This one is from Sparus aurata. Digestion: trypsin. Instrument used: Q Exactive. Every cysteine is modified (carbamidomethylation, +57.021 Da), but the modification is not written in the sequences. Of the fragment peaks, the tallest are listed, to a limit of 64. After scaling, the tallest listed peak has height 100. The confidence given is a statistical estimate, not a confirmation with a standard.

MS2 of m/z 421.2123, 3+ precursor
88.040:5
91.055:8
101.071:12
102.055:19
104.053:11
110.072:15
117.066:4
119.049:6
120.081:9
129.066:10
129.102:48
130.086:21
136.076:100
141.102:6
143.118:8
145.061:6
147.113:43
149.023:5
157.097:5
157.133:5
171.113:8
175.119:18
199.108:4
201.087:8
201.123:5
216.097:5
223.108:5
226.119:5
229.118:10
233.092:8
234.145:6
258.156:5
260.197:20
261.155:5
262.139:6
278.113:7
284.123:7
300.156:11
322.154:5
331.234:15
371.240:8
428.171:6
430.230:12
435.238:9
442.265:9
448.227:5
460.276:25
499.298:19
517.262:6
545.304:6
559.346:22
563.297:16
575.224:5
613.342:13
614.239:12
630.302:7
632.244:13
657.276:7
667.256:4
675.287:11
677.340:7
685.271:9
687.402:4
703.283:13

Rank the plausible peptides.
ERCEGAVEALK, almost certain, 99%

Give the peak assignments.
129.102  y1-H2O
147.113  y1
460.276  y4
559.346  y5
130.086  y1-NH3
260.197  y2
102.055  a1
331.234  y3
632.244  b5
703.283  b6
614.239  b5-H2O
300.156  internal AVE
675.287  a6
442.265  y4-H2O
685.271  b6-H2O
428.171  b3-H2O
258.156  a2
575.224  b4
687.402  y7

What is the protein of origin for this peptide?
Vigilin (HDLBP, A0A671VJ82), residues 961 to 971.

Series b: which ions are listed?
b4, b5 and b6.

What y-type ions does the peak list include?
y1, y2, y3, y4, y5 and y7.